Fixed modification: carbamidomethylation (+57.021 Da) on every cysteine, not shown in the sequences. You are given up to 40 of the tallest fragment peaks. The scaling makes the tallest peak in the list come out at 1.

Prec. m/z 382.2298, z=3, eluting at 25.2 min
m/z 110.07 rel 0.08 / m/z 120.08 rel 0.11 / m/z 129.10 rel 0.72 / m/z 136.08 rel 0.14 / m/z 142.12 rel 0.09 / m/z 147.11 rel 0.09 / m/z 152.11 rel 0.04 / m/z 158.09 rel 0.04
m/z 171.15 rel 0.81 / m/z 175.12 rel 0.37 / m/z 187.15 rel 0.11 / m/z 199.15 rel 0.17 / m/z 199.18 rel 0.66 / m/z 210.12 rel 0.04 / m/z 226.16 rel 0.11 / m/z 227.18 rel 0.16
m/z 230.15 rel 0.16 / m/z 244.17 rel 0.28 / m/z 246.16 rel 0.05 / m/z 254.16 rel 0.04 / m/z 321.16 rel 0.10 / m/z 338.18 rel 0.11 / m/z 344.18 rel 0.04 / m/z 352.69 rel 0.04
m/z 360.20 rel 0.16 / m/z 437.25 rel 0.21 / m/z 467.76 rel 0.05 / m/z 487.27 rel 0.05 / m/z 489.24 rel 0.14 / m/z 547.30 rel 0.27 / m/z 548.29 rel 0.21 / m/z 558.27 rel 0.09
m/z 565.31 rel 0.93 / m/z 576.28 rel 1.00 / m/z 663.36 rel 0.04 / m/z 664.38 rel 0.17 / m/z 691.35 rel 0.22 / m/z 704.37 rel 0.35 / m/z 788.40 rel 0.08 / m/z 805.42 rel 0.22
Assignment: ILLTKSENAR
Conf.: high
Modified residues: none; Theoretical neutral mass: 1143.6612 Da; Intensity explained: 38%; Cleavages seen: 8 of 9; Protein match: Keratin, type I cuticular Ha6 (KRT36, O76013); Observed mass: 1143.668 Da; Order not fixed by the main ion series: none
Peak assignments: 158.09 (y1-17), 175.12 (y1), 199.18 (a2), 227.18 (b2), 246.16 (y2), 344.18 (y6-17^2+), 352.69 (y6^2+), 360.20 (y3), 489.24 (y4), 558.27 (y5-18), 576.28 (y5), 704.37 (y6), 805.42 (y7)

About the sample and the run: Origin (species): Homo sapiens. Proteins were proteolysed with trypsin. MS2 fragmentation method: HCD.